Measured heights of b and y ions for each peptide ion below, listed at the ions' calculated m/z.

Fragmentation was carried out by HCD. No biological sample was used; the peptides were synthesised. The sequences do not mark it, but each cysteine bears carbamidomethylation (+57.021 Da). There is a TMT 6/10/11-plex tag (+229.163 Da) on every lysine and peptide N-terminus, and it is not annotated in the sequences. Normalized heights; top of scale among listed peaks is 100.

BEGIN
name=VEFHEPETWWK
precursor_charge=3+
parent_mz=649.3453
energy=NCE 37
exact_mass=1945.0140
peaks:
329.239; 10 [b1+]
371.708; 44 [b4++]
376.276; 64 [y1+]
436.229; 34 [b5++]
458.281; 52 [b2+]
484.756; 15 [b6++]
538.292; 4 [y6++]
549.277; 10 [b7++]
562.355; 95 [y2+]
599.801; 3 [b8++]
605.350; 100 [b3+]
742.409; 39 [b4+]
748.434; 35 [y3+]
849.482; 29 [y4+]
871.451; 39 [b5+]
978.525; 9 [y5+]
1075.577; 22 [y6+]
1097.547; 1 [b7+]
1204.620; 1 [y7+]
END

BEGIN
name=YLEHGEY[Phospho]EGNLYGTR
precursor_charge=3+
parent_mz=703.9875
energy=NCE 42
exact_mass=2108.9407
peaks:
175.119; 29 [y1+]
276.167; 5 [y2+]
333.188; 17 [y3+]
386.713; 39 [b4++]
393.234; 41 [b1+]
415.224; 32 [b5++]
479.745; 26 [b6++]
496.251; 19 [y4+]
506.318; 37 [b2+]
601.260; 11 [b7++]
609.336; 10 [y5+]
635.360; 100 [b3+]
665.781; 3 [b8++]
694.292; 3 [b9++]
723.378; 7 [y6+]
751.314; 3 [b10++]
772.419; 9 [b4+]
780.400; 24 [y7+]
829.441; 4 [b5+]
909.442; 11 [y8+]
1152.472; 5 [y9+]
1338.536; 4 [y11+]
END

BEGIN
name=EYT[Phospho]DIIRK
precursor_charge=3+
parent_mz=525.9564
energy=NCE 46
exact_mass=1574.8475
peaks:
266.692; 7 [y2++]
323.234; 10 [y3++]
359.213; 55 [b1+]
376.276; 80 [y1+]
379.776; 100 [y4++]
437.290; 5 [y5++]
522.276; 14 [b2+]
532.377; 2 [y2+]
645.461; 1 [y3+]
758.545; 1 [y4+]
END

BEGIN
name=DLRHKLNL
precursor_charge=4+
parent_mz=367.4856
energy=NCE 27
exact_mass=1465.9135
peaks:
132.102; 9 [y1+]
246.145; 5 [y2+]
251.152; 7 [b4+++]
307.695; 5 [b3++]
345.197; 65 [b1+]
370.238; 50 [b5+++]
374.915; 3 [y7+++]
376.224; 8 [b4++]
407.933; 47 [b6+++]
427.276; 1 [y5++]
445.947; 100 [b7+++]
505.327; 2 [y6++]
END

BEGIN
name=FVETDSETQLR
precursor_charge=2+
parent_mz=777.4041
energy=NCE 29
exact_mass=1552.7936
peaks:
175.119; 40 [y1+]
288.203; 5 [y2+]
377.239; 51 [b1+]
416.262; 4 [y3+]
476.307; 32 [b2+]
517.309; 35 [y4+]
605.350; 30 [b3+]
646.352; 3 [y5+]
706.397; 8 [b4+]
733.384; 100 [y6+]
821.424; 81 [b5+]
848.411; 8 [y7+]
908.456; 10 [b6+]
949.458; 23 [y8+]
1037.499; 25 [b7+]
1078.501; 22 [y9+]
1138.547; 8 [b8+]
1177.570; 30 [y10+]
1266.605; 9 [b9+]
1379.689; 9 [b10+]
END

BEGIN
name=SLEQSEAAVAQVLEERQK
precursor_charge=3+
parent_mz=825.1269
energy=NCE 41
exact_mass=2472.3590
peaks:
317.202; 96 [b1+]
330.721; 24 [y3++]
376.276; 56 [y1+]
395.243; 34 [y4++]
430.286; 59 [b2+]
504.334; 42 [y2+]
516.306; 6 [y6++]
559.329; 100 [b3+]
565.840; 9 [y7++]
629.869; 7 [y8++]
660.435; 22 [y3+]
665.388; 13 [y9++]
687.387; 55 [b4+]
714.922; 8 [y10++]
750.441; 4 [y11++]
774.419; 37 [b5+]
785.959; 11 [y12++]
789.478; 27 [y4+]
850.481; 4 [y13++]
893.997; 6 [y14++]
903.462; 54 [b6+]
918.521; 13 [y5+]
958.026; 4 [y15++]
974.499; 48 [b7+]
1022.547; 4 [y16++]
1031.605; 23 [y6+]
1045.536; 60 [b8+]
1130.673; 18 [y7+]
1144.605; 16 [b9+]
1215.642; 11 [b10+]
1258.732; 14 [y8+]
1329.769; 27 [y9+]
1343.700; 5 [b11+]
1428.837; 9 [y10+]
1442.769; 3 [b12+]
1499.874; 10 [y11+]
1570.911; 5 [y12+]
END

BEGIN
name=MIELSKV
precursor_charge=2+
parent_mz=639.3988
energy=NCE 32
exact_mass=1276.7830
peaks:
361.211; 100 [b1+]
474.295; 55 [b2+]
475.344; 28 [y2+]
562.376; 38 [y3+]
580.859; 100 [b6++]
603.337; 74 [b3+]
675.460; 56 [y4+]
716.421; 30 [b4+]
803.453; 18 [b5+]
804.503; 57 [y5+]
917.587; 66 [y6+]
END